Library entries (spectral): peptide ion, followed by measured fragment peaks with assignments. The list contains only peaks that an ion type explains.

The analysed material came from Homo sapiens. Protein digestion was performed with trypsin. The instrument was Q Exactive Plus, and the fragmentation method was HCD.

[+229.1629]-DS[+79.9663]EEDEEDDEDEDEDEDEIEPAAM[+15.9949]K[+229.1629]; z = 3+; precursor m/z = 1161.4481
ion at 141.102, 10 <internal PA-CO>
ion at 169.097, 12 <internal PA>
ion at 217.081, 10 <internal ED-CO>
ion at 227.066, 16 <internal ED-H2O>
ion at 230.170, 20 <intact tag>
ion at 240.134, 5 <internal PAA>
ion at 241.081, 6 <internal EE-H2O>
ion at 243.133, 5 <internal EI>
ion at 245.076, 54 <internal ED>
ion at 259.092, 5 <internal EE>
ion at 297.677, 6 <y3++>
ion at 342.092, 13 <internal EDD-H2O>
ion at 345.195, 12 <b1>
ion at 356.108, 13 <internal EED-H2O>
ion at 360.102, 22 <internal EDD>
ion at 374.118, 8 <internal EED>
ion at 376.274, 35 <y1>
ion at 381.721, 36 <y5++>
ion at 414.217, 9 <b2-H3PO4>
ion at 459.311, 20 <y2-CH4SO>
ion at 489.145, 16 <internal DEED>
ion at 523.310, 19 <y2>
ion at 530.349, 23 <y3-CH4SO>
ion at 543.260, 12 <b3-H3PO4>
ion at 594.346, 16 <y3>
ion at 601.385, 12 <y4-CH4SO>
ion at 665.384, 11 <y4>
ion at 672.302, 10 <b4-H3PO4>
ion at 698.438, 100 <y5-CH4SO>
ion at 762.436, 80 <y5>
ion at 770.279, 14 <b4>
ion at 787.329, 22 <b5-H3PO4>
ion at 827.480, 27 <y6-CH4SO>
ion at 873.468, 6 <y6-H2O>
ion at 885.306, 17 <b5>
ion at 891.479, 27 <y6>
ion at 916.372, 10 <b6-H3PO4>
ion at 940.564, 8 <y7-CH4SO>
ion at 1004.562, 9 <y7>
ion at 1014.348, 18 <b6>
ion at 1045.412, 10 <b7-H3PO4>
ion at 1143.388, 12 <b7>
ion at 1258.410, 7 <b8>
ion at 1275.467, 11 <b9-H3PO4>
ion at 1373.446, 7 <b9>
ion at 1404.507, 7 <b10-H3PO4>
ion at 1502.480, 7 <b10>
ion at 1519.536, 7 <b11-H3PO4>
ion at 1617.514, 6 <b11>
Estimated probability: 0.99

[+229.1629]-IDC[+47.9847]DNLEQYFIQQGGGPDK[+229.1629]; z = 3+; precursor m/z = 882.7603
ion at 120.080, 63 <Imm-F>
ion at 136.075, 40 <Imm-Y>
ion at 230.169, 73 <intact tag>
ion at 240.097, 12 <internal EQ-H2O>
ion at 258.107, 8 <internal EQ>
ion at 294.680, 13 <y3++>
ion at 315.258, 9 <a1>
ion at 343.252, 43 <b1>
ion at 376.274, 100 <y1>
ion at 458.279, 22 <b2>
ion at 588.352, 28 <y3>
ion at 609.273, 9 <b3>
ion at 645.375, 15 <y4>
ion at 684.384, 19 <y5-H2O>
ion at 702.395, 30 <y5>
ion at 724.298, 32 <b4>
ion at 759.416, 54 <y6>
ion at 810.345, 11 <a5>
ion at 838.342, 28 <b5>
ion at 870.446, 15 <y7-NH3>
ion at 887.474, 13 <y7>
ion at 951.424, 41 <b6>
ion at 998.506, 9 <y8-NH3>
ion at 1015.534, 9 <y8>
ion at 1080.466, 8 <b7>
Estimated probability: 0.90

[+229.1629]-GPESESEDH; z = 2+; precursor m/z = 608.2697
ion at 156.076, 100 <y1>
ion at 230.170, 70 <intact tag>
ion at 253.092, 25 <y2-H2O>
ion at 271.103, 43 <y2>
ion at 287.191, 19 <b1>
ion at 314.134, 7 <internal PES>
ion at 485.291, 7 <a3>
ion at 487.177, 8 <y4>
ion at 513.286, 24 <b3>
ion at 600.318, 8 <b4>
ion at 701.365, 16 <a5>
ion at 729.359, 36 <b5>
ion at 788.398, 7 <a6>
ion at 798.379, 8 <b6-H2O>
ion at 816.392, 9 <b6>
ion at 917.440, 17 <a7>
ion at 927.424, 7 <b7-H2O>
ion at 945.433, 16 <b7>
ion at 1060.459, 56 <b8>
Estimated probability: 0.99